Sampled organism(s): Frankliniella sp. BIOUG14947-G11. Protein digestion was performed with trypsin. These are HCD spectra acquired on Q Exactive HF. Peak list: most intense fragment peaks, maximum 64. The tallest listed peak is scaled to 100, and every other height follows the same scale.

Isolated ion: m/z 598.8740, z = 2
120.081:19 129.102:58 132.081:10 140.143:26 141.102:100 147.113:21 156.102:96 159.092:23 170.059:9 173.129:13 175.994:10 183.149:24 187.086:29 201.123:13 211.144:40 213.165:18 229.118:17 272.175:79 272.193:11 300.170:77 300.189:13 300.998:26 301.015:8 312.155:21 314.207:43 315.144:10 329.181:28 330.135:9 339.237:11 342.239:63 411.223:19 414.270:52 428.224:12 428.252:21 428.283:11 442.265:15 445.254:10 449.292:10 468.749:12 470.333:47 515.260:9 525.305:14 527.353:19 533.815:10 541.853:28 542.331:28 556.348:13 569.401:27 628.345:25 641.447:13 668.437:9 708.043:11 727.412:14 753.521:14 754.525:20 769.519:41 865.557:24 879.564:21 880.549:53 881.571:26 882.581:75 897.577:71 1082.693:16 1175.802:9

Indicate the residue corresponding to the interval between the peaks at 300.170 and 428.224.
The difference is 128.054, which corresponds to glutamine (Q), residue mass 128.059.

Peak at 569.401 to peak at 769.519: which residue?
For a gap of 200.118, the match is lysine (K) with lactylation, with residue mass 200.116.

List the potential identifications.
LWQK(lac)VKPLL
Confidence in the match: very likely, 90%
Alternative assignments: -

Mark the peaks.
342.239	y3
470.333	y4
569.401	y5
769.519	y6
897.577	y7
449.292	y7^2+
542.331	y8^2+
300.170	b2
428.224	b3
628.345	b4
727.412	b5
880.549	y7-NH3
533.815	y8-NH3^2+
272.175	a2
339.237	internal KPL
428.252	internal QK(lac)V
428.283	internal K(lac)VK
515.260	internal WQK(lac)
556.348	internal QK(lac)VK
159.092	imm(W)

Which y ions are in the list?
y3, y4, y5, y6, y7 and y8.

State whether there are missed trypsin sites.
No.

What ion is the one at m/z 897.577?
m/z 897.577 is assigned as y7, that is, the last 7 residues (QKVKPLL), charge 1+.